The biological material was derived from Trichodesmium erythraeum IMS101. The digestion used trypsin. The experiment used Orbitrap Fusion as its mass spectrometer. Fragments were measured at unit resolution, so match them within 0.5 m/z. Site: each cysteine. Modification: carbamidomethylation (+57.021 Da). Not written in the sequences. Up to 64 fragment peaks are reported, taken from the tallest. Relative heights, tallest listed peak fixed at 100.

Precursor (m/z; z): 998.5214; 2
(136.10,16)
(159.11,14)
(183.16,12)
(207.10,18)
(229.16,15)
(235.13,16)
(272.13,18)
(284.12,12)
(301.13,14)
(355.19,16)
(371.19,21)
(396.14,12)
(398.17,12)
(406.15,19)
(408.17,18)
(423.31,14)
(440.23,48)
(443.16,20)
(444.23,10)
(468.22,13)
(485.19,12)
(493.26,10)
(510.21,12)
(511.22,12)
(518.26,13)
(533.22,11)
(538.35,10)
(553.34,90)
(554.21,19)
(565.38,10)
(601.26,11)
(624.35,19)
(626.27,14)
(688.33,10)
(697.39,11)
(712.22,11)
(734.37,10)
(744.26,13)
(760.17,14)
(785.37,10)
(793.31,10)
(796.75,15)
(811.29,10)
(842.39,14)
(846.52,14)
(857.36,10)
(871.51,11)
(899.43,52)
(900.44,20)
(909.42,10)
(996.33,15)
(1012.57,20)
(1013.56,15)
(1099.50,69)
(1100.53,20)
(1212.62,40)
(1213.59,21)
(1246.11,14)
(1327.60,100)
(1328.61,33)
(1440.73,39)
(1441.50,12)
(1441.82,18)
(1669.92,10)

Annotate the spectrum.
y2 = 272.13, y4 = 440.23, y5 = 553.34, y8 = 842.39, y9 = 899.43, y10 = 1012.57, y11 = 1099.50, y12 = 1212.62, y13 = 1327.60, y14 = 1440.73, b5 = 443.16, b6-H2O = 538.35, y5 iso1 = 554.21, y9 iso1 = 900.44, y10 iso1 = 1013.56, y11 iso1 = 1100.53, y12 iso1 = 1213.59

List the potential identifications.
1. AAGQDLIDLSLGSSDLPAPR (confidence 0.99)